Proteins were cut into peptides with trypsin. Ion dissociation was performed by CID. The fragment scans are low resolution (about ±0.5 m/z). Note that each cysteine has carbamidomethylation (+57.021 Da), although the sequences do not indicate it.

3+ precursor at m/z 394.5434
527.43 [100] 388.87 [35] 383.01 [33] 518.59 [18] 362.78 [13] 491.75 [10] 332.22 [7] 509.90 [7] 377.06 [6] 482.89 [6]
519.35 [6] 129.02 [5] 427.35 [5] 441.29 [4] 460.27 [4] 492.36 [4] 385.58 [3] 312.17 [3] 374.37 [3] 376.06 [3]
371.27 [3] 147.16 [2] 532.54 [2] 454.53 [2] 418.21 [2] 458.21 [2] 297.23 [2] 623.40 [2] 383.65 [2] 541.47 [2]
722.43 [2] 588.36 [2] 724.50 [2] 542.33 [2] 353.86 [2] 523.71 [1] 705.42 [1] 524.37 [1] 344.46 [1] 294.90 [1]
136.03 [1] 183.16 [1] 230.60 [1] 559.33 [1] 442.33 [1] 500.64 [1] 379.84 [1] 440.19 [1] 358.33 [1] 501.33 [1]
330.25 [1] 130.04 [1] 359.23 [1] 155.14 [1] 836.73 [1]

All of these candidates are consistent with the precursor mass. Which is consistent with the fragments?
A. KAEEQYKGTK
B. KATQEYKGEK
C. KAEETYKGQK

Option: C; peptide: KAEETYKGQK. Matched b and y fragment ions: 8 for A, 6 for B and 16 for C.

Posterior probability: 99%
Fragment matches: [(147.16, "y1"), (332.22, "y3"), (460.27, "y4"), (362.78, "y6++"), (427.35, "y7++"), (491.75, "y8++"), (527.43, "y9++"), (454.53, "b8++"), (418.21, "y7-H2O++"), (482.89, "y8-H2O++"), (441.29, "b4-NH3"), (518.59, "b9++ or y9-H2O++"), (388.87, "parent-H2O+++")]